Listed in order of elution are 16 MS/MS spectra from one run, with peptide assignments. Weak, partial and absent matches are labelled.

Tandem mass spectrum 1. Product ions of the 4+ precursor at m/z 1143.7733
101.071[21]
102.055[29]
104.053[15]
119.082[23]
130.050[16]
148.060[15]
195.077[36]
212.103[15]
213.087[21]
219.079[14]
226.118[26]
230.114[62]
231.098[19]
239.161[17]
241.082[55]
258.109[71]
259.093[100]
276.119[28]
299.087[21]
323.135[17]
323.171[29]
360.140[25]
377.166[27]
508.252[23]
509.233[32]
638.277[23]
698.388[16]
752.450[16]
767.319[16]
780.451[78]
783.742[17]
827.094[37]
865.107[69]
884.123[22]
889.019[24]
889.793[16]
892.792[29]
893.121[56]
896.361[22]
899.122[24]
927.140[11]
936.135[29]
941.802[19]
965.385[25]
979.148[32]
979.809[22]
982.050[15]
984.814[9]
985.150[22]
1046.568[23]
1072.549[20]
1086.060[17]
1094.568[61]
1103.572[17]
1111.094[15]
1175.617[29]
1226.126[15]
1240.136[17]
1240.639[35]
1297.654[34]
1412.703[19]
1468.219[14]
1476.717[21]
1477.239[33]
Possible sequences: {"[+42.0106]-M[+15.9949]AQNHT[+79.9663]DVELSAPSPEPC[+57.0215]LPAC[+57.0215]HHVSRHDENGLNLQTK[+144.1021]": "unlikely", "[+42.0106]-M[+15.9949]AQNHTDVELSAPSPEPC[+57.0215]LPAC[+57.0215]HHVSRHDENGLNLQT[+79.9663]K[+144.1021]": "unlikely", "[+42.0106]-M[+15.9949]AQNHTDVELSAPS[+79.9663]PEPC[+57.0215]LPAC[+57.0215]HHVSRHDENGLNLQTK[+144.1021]": "unlikely"}
Precursor neutral mass: 4571.064 Da
Peak identities (best match): imm. Q at 101.071; imm. E at 102.055; imm. M at 104.053; y(24)+++ at 985.150; y(11) at 1412.703; y(24)-H2O++ at 1468.219; y(24)++ at 1477.239

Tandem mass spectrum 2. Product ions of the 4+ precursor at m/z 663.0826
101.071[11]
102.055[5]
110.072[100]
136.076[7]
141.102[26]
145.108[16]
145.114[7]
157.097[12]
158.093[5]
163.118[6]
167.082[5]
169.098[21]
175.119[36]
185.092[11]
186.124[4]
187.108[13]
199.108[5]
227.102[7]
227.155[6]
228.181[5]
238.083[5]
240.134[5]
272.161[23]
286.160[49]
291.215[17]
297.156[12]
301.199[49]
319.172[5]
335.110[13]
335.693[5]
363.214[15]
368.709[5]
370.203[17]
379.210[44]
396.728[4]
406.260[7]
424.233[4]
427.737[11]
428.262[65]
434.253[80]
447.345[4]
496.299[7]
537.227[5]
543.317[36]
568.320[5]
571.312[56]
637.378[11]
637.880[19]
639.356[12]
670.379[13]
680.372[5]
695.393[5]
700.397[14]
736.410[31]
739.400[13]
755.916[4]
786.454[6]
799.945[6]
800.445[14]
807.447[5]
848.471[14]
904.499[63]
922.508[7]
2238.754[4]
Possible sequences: not identified
Precursor neutral mass: 2648.301 Da

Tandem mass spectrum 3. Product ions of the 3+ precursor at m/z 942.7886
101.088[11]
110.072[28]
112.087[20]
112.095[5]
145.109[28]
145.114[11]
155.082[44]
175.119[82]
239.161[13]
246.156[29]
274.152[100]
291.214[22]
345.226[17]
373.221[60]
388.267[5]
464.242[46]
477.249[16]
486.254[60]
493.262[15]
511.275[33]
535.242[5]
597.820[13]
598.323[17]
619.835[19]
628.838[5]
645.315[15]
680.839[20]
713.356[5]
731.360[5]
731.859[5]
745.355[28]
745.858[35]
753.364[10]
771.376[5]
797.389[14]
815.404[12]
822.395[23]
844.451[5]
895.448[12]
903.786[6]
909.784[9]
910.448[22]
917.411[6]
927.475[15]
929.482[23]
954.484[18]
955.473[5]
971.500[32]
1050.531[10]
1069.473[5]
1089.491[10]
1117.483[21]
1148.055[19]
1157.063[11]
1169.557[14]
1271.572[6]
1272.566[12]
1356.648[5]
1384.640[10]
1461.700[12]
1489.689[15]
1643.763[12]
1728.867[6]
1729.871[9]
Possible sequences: unknown
Precursor neutral mass: 2825.344 Da

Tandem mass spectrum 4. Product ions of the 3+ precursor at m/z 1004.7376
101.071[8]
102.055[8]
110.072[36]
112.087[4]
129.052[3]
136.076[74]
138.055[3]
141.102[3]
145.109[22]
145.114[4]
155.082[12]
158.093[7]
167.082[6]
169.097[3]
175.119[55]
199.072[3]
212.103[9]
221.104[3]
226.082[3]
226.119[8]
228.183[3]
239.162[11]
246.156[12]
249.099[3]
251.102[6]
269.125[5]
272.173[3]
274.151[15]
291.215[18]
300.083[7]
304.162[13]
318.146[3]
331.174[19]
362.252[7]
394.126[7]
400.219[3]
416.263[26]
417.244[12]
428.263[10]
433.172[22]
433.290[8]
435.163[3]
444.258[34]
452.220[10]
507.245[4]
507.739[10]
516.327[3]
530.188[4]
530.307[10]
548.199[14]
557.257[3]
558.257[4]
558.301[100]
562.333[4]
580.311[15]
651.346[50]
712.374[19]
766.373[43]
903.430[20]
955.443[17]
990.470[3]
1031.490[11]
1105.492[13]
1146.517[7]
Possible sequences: no confident match
Precursor neutral mass: 3011.191 Da

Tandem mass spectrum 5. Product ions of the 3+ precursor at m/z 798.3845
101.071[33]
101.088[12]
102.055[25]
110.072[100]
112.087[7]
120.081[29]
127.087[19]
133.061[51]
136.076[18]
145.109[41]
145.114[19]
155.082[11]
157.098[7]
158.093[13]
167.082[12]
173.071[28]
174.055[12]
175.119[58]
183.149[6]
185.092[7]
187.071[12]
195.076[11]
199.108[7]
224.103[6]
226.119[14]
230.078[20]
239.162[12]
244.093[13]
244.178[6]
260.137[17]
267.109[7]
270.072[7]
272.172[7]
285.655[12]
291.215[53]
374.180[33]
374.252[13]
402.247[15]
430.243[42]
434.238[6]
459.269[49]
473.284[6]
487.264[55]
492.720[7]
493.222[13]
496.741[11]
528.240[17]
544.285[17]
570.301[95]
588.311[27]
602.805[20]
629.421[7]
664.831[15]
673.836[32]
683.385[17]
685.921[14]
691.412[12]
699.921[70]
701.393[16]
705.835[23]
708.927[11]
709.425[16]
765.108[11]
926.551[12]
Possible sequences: no reliable match
Precursor neutral mass: 2392.132 Da

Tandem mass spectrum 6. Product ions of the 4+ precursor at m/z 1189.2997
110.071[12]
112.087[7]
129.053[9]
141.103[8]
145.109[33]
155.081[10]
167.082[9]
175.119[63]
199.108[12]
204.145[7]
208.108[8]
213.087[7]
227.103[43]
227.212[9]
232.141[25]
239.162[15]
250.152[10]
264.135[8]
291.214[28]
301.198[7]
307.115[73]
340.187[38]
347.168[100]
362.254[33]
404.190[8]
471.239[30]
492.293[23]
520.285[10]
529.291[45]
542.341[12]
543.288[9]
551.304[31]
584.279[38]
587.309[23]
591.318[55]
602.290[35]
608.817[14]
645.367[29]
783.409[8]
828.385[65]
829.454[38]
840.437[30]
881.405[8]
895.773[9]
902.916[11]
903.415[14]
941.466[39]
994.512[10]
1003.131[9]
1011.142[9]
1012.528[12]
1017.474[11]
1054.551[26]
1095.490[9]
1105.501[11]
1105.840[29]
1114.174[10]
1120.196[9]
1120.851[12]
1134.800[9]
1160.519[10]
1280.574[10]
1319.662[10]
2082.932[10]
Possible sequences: no peptide assigned
Precursor neutral mass: 4753.170 Da

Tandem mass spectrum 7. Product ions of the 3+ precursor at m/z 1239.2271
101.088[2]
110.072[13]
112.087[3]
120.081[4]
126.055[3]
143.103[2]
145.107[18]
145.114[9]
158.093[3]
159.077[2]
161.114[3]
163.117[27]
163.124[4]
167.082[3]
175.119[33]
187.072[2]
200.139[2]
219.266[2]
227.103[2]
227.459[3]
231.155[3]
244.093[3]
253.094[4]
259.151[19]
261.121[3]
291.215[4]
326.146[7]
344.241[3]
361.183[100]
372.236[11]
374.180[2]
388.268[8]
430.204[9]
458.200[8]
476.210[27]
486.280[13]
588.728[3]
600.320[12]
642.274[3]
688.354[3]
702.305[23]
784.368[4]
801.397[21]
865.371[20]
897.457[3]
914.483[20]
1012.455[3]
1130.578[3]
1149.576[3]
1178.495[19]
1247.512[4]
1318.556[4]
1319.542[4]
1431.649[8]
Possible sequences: no confident match
Precursor neutral mass: 3714.659 Da

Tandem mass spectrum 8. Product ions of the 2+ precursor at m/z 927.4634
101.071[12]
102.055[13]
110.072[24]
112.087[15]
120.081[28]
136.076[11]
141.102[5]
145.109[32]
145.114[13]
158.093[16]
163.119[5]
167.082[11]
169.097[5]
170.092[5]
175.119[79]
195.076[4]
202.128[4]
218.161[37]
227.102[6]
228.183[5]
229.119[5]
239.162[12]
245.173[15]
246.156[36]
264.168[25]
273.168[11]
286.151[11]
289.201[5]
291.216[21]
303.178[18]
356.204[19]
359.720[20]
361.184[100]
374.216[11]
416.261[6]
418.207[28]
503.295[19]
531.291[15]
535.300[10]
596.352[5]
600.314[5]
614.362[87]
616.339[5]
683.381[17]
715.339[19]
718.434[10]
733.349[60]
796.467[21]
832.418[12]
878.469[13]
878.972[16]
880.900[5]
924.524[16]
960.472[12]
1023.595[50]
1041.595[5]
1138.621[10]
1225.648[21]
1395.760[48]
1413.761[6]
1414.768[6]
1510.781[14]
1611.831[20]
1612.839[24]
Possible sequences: {"[+144.1021]-GPGGAWAAEK[+144.1021]IS[+79.9663]DAR": "unlikely", "[+144.1021]-TQAPQRC[+57.0215]RQS[+79.9663]LQR selected as M+1": "unlikely"}
Precursor neutral mass: 1852.912 Da
Peak identities (best match): imm. E at 102.055; imm. R-NH3 at 112.087; cleaved tag at 145.109; y(1)-NH3 at 158.093; y(1) at 175.119; b(1) at 202.128; y(2) at 246.156; b(3) at 356.204; y(3) at 361.184; parent-H3PO4++ at 878.469; parent-H3PO4++ isotope at 878.972; b(12)-H3PO4 at 1395.760; b(13)-H3PO4 at 1510.781

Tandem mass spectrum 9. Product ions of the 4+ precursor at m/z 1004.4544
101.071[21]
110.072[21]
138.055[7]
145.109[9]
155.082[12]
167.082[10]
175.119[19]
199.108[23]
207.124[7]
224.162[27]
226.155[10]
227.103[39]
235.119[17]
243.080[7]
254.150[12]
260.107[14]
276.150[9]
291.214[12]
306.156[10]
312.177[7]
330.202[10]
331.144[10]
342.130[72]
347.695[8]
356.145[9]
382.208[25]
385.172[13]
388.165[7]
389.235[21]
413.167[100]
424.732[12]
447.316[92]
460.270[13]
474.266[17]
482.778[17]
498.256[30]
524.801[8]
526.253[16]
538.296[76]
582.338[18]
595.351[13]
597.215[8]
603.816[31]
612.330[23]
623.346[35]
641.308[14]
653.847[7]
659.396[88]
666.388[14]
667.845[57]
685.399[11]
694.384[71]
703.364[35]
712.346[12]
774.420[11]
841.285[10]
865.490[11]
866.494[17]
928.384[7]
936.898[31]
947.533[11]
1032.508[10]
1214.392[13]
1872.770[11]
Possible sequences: no reliable match
Precursor neutral mass: 4013.788 Da

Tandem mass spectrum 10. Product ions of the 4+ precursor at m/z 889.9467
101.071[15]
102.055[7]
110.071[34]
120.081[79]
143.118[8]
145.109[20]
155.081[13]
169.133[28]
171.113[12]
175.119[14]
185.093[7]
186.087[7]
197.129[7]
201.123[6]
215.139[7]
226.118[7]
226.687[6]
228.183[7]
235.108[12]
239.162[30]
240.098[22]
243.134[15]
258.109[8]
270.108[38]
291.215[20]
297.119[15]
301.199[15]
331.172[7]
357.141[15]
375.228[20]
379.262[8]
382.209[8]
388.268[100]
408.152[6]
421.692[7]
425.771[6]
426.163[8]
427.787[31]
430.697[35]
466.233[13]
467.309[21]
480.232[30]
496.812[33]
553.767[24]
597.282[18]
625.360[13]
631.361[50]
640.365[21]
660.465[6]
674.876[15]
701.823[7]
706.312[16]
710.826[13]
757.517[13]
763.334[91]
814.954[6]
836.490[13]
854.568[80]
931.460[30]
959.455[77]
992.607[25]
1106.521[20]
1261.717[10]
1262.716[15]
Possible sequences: unidentified
Precursor neutral mass: 3555.758 Da

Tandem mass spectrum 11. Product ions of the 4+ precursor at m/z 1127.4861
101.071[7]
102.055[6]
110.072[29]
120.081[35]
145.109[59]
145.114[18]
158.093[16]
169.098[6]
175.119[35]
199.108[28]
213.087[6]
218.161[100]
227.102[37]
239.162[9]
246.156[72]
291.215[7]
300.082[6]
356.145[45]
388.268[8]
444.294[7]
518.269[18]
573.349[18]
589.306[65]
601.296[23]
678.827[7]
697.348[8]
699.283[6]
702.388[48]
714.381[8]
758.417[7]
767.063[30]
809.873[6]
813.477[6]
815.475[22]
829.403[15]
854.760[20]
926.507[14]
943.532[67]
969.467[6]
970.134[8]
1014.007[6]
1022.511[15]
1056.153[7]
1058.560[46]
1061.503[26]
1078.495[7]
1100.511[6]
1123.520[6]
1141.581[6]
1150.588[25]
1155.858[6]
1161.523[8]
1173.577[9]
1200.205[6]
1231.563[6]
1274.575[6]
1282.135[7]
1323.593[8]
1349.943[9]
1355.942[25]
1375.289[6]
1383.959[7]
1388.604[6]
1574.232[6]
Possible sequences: not identified
Precursor neutral mass: 4505.915 Da

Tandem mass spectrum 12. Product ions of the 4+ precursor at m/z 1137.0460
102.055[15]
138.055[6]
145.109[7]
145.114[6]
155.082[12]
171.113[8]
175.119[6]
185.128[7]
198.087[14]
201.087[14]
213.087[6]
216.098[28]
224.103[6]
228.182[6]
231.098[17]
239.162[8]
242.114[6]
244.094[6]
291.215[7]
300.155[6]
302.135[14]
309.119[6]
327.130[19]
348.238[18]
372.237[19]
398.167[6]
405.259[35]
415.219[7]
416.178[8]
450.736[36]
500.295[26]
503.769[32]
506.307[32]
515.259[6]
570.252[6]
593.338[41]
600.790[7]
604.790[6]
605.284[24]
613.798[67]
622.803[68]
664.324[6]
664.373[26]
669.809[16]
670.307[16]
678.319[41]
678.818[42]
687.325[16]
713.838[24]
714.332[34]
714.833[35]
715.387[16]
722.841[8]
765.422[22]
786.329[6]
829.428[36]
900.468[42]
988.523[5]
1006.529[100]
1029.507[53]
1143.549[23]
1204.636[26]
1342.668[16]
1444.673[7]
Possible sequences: unidentified
Precursor neutral mass: 4544.155 Da

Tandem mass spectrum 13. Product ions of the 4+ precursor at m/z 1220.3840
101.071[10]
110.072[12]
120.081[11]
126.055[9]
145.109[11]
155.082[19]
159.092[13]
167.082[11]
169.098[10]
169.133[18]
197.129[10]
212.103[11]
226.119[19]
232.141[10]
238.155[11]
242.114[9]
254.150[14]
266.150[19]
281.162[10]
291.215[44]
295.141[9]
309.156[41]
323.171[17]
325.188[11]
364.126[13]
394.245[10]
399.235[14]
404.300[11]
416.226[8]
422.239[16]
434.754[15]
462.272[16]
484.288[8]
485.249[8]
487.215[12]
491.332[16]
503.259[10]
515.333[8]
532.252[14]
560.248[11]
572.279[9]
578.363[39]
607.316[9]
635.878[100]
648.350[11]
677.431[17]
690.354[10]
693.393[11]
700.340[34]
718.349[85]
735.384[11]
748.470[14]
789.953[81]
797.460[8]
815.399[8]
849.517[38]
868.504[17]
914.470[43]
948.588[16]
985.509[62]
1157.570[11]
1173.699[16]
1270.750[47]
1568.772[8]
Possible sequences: no confident match
Precursor neutral mass: 4877.507 Da

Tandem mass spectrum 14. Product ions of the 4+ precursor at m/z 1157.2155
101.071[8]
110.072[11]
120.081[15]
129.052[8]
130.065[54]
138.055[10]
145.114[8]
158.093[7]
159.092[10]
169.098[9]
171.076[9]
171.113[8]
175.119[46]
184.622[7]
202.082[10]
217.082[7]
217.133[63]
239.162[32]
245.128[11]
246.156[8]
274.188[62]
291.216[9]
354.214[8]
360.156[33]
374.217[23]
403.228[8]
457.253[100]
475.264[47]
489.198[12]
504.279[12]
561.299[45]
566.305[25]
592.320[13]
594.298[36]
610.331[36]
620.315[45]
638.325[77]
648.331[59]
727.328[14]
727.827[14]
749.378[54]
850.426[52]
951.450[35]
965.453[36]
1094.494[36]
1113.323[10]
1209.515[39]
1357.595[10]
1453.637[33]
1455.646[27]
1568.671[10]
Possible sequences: unknown
Precursor neutral mass: 4624.833 Da

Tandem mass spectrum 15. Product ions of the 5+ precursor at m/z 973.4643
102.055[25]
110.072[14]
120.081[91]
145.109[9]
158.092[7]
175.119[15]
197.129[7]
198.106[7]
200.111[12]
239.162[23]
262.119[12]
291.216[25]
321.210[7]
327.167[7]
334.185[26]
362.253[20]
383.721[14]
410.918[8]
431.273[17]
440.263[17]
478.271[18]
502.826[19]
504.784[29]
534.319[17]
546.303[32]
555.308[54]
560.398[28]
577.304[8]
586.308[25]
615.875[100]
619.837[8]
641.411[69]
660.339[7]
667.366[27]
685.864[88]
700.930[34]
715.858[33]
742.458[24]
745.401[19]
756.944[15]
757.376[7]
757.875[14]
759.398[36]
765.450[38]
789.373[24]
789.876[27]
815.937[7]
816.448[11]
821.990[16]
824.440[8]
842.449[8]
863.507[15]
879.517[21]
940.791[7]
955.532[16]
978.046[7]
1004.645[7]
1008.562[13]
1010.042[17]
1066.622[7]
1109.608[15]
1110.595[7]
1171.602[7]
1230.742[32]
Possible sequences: no confident match
Precursor neutral mass: 4862.285 Da

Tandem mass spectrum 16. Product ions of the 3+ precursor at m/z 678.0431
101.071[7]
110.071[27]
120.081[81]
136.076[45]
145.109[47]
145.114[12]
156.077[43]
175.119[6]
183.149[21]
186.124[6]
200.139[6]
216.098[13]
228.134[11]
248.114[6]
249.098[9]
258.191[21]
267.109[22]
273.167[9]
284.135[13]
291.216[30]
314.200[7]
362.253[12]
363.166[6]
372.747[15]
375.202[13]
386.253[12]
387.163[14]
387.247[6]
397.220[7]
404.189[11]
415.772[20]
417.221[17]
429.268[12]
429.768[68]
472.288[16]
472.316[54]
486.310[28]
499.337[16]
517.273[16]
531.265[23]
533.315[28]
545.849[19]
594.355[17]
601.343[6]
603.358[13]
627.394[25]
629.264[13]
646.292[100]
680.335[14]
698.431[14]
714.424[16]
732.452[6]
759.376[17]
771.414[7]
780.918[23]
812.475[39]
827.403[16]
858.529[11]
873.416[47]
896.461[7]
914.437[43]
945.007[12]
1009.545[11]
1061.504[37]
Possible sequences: no confident match
Precursor neutral mass: 2031.107 Da

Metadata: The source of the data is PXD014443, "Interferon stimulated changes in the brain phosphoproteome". Taxon: Mus musculus. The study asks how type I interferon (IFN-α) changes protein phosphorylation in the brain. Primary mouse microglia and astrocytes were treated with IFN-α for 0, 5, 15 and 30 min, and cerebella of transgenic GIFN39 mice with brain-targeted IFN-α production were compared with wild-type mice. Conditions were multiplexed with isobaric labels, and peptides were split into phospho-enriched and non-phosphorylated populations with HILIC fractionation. The digestion used trypsin. The measurements were made on Q Exactive.